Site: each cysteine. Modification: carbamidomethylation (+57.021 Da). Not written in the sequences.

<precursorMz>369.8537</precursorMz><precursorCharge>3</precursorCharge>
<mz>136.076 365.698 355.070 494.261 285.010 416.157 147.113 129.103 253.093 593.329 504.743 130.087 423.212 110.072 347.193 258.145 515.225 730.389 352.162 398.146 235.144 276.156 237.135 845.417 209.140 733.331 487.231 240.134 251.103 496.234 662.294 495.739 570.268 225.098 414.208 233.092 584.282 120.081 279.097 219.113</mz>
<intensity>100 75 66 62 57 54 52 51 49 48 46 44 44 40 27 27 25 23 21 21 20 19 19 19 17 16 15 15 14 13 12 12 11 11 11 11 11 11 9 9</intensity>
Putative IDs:
  VYDHVFAEK (0.99)
Mods: none
Chemical formula: C52H74N12O15
Monoisotopic mass: 1106.5397 Da
Error: -0.4 ppm
Cleavages seen: 8 of 8
Protein match: Cerebellar degeneration-related protein 2 (CDR2, Q01850)
Position in protein: 172-180
Organism: Homo sapiens
Neutral mass: 1106.539 Da
Peak labels: imm(Y) 136.076, y6^2 365.698, y4 494.261, int YDH 416.157, y1 147.113, y1-H2O 129.103, int DH 253.093, y5 593.329, y8^2 504.743, y1-NH3 130.087, y7^2 423.212, imm(H) 110.072, y3 347.193, y2-H2O 258.145, b4 515.225, y6 730.389, int DHV 352.162, a2 235.144, y2 276.156, int HV 237.135, y7 845.417, int HV-CO 209.140, a4 487.231, int YD-CO 251.103, y8-NH3^2 496.234, y8-H2O^2 495.739, int DH-CO 225.098, y7-H2O^2 414.208, imm(F) 120.081, int YD 279.097, int FA 219.113

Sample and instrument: Organism of origin: Homo sapiens. The data were collected using HCD fragmentation.